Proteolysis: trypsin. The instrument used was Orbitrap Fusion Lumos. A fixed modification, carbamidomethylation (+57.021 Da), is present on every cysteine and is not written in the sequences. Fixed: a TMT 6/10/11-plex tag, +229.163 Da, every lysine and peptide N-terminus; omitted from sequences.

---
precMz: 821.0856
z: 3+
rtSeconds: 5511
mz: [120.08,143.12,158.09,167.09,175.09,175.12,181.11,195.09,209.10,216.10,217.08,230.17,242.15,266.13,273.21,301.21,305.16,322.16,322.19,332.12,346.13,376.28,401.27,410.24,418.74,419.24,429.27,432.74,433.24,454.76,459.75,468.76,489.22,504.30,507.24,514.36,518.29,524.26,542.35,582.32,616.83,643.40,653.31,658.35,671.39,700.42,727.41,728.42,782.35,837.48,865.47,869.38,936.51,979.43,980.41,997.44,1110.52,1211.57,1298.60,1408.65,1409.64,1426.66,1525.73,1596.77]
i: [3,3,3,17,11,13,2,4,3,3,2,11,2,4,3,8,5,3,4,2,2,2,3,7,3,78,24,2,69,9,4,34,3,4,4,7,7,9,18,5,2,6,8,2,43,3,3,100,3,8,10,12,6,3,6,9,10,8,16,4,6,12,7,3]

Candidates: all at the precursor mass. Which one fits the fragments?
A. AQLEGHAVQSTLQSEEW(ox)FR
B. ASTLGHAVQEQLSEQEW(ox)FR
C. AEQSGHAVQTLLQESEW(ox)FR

Candidate A. Matching b and y ions: 24 for A, 7 for B and 8 for C.

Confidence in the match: probable
Peak labels: 175.12 = y1 | 322.19 = y2 | 524.26 = y3 | 653.31 = y4 | 782.35 = y5 | 869.38 = y6 | 997.44 = y7 | 1110.52 = y8 | 1211.57 = y9 | 1298.60 = y10 | 1426.66 = y11 | 1525.73 = y12 | 1596.77 = y13 | 301.21 = b1 | 429.27 = b2 | 542.35 = b3 | 671.39 = b4 | 728.42 = b5 | 865.47 = b6 | 433.24 = b6^2 | 936.51 = b7 | 468.76 = b7^2 | 518.29 = b8^2 | 582.32 = b9^2 | 158.09 = y1-NH3 | 305.16 = y2-NH3 | 507.24 = y3-NH3 | 979.43 = y7-H2O | 980.41 = y7-NH3 | 1408.65 = y11-H2O | 1409.64 = y11-NH3 | 459.75 = b7-H2O^2 | 616.83 = b10-H2O^2 | 273.21 = a1 | 401.27 = a2 | 514.36 = a3 | 643.40 = a4 | 700.42 = a5 | 837.48 = a6 | 167.09 = internal-GH-CO | 181.11 = internal-HA-CO | 195.09 = internal-GH | 209.10 = internal-HA | 216.10 = internal-QS | 217.08 = internal-SE | 242.15 = internal-QL | 266.13 = internal-GHA | 332.12 = internal-EW(ox) | 346.13 = internal-SEE | 120.08 = imm F | 230.17 = intact tag